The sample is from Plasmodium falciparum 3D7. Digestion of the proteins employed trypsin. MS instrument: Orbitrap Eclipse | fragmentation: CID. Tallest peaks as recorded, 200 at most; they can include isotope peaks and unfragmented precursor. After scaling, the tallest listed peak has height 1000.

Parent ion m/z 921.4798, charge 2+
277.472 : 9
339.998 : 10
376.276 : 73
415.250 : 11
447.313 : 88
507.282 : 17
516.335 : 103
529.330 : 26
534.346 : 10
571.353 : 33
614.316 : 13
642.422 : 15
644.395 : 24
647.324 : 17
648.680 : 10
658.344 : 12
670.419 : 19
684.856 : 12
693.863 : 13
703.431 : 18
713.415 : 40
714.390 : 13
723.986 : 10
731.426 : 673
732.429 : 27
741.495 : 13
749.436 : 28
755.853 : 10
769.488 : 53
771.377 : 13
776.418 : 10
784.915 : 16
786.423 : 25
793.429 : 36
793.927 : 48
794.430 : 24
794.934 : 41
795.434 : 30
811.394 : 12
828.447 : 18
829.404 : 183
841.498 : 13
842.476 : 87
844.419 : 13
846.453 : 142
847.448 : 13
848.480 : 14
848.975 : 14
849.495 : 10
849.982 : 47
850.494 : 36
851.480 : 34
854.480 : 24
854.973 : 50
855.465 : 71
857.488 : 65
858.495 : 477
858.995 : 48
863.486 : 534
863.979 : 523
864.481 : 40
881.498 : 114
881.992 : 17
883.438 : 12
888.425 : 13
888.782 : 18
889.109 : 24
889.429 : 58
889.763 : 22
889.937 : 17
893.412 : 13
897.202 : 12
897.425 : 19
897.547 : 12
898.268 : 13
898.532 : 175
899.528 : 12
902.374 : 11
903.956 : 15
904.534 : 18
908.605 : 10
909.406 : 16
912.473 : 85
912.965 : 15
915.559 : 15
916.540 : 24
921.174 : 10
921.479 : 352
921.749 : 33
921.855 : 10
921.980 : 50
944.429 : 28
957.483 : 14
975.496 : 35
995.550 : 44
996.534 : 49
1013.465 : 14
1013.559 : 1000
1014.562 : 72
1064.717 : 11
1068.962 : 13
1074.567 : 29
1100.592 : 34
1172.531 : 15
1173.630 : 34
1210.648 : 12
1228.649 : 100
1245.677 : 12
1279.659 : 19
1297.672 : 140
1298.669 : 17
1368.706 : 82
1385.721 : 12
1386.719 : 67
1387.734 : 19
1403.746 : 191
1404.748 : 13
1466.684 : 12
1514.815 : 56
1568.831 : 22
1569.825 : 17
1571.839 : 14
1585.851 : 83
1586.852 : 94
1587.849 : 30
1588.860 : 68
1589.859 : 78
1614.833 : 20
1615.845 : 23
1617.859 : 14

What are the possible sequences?
[TMT6plex]-ANRVVEDSQS[Phospho]AK[TMT6plex] (confidence 99%)

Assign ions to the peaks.
ion	m/z
y1	376.276
b2	415.250
y2	447.313
b7++	507.282
y3-H3PO4	516.335
b3	571.353
y3	614.316
a4	642.422
y4-H3PO4	644.395
b4	670.419
b11-H3PO4++	684.856
y5-H3PO4	731.426
y5-H3PO4 isotope	732.429
a5	741.495
b5	769.488
y11++	771.377
y5-H2O	811.394
y5	829.404
y6-H3PO4	846.453
b6-NH3	881.498
b6	898.532
b6 isotope	899.528
precursor-H2O++	912.473
precursor++	921.479
precursor++ isotope	921.980
y6	944.429
y7-H3PO4	975.496
b7-H2O	995.550
b7-NH3	996.534
b7	1013.559
b7 isotope	1014.562
y8-H3PO4	1074.567
b8	1100.592
y8	1172.531
y9-H3PO4	1173.630
b9-H2O	1210.648
b9	1228.649
b10-H3PO4	1297.672
b10-H3PO4 isotope	1298.669
b11-H3PO4	1368.706
b11	1466.684